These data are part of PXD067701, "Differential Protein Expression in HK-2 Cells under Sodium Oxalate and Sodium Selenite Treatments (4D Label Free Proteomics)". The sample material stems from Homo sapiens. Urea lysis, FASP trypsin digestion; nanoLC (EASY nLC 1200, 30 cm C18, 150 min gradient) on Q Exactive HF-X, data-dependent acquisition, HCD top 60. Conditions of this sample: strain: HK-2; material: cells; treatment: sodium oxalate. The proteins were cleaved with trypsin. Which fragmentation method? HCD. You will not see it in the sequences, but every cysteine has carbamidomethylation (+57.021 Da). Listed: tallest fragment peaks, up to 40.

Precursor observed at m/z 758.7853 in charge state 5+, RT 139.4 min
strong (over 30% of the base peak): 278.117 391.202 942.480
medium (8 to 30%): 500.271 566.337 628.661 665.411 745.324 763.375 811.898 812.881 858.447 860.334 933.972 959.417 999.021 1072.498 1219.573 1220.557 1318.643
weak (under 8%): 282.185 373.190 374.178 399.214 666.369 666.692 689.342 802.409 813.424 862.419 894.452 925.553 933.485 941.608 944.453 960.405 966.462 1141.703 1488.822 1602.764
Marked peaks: -
Candidates, best first: not identified
Observed mass: 3788.890 Da